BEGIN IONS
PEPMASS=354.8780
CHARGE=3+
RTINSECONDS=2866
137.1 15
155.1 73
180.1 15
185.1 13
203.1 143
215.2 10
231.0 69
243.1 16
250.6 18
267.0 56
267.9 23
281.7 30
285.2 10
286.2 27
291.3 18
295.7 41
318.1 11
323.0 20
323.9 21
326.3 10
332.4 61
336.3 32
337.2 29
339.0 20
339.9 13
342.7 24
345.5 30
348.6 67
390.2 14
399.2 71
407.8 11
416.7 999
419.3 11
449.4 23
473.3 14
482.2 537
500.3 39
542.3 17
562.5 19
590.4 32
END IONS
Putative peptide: VMLEGLEK[Label:13C(6)15N(2)]K[Label:13C(6)15N(2)] (confident)
Formula: C34[13C]12H83N7[15N]4O14S | Monoisotopic mass: 1061.6126 Da | Precursor error: -0.4 ppm | Cleavages seen: 4 of 8 | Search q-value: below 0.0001 | Protein match: Amidohydrolase family protein (NWMN_2479, A0A0H3KJ04) | Organism: Staphylococcus aureus | Neutral mass: 1061.612 Da | Residues whose order the peaks leave open: L3-E4, G5-K8
Assigned peaks: 416.7 is y7++, 482.2 is y8++, 203.1 is a2+, 155.1 is y1+, 231.0 is b2+, 295.7 is y5++, 590.4 is y5+

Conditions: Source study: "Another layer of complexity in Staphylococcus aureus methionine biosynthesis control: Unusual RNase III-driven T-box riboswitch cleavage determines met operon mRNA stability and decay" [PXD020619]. Species: Staphylococcus aureus subsp. aureus str. Newman. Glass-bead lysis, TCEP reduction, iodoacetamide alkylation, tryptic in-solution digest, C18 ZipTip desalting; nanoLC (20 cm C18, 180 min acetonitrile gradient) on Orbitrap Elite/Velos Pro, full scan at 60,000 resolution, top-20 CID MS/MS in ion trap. For digestion, trypsin was used. Acquired with CID fragmentation. MS2 resolution: low (0.5 m/z tolerance).